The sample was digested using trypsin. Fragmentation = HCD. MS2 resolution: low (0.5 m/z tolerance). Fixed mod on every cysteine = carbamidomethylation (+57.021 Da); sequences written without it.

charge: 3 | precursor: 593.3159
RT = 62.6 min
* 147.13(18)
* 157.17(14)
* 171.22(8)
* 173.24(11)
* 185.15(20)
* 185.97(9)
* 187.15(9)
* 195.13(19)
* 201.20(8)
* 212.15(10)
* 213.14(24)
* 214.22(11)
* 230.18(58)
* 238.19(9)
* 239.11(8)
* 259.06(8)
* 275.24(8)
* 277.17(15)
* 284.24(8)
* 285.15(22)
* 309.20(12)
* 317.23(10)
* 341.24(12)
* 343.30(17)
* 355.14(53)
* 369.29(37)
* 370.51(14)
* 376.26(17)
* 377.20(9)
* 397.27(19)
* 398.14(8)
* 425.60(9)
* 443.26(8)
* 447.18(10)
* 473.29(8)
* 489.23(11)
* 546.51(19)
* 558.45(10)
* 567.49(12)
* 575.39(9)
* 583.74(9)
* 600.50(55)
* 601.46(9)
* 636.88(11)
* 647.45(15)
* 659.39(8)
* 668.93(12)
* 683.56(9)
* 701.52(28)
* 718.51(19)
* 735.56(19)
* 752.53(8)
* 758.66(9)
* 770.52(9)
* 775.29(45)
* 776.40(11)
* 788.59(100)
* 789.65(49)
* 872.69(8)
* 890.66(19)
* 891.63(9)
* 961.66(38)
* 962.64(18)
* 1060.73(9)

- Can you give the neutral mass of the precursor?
  The value is 1776.926 Da, the product of (m/z − 1.00728) and 3.

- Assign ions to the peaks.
    230.18 b2
  775.29 y14 2+
  961.66 y9
  213.14 b2-NH3
  890.66 y8
  546.51 y5
  718.51 b6 or y13 2+
  962.64 y9 13C
  147.13 y1
  343.30 b3
  376.26 y3
  647.45 y6
  668.93 y12 2+
  489.23 y4
  212.15 b2-H2O
  891.63 y8 13C
  1060.73 y10
  752.53 b14 2+
  872.69 y8-H2O
  275.24 y2

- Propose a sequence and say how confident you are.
  TQLVEM(+15.99)VADQTGLTKK (prob. 0.99)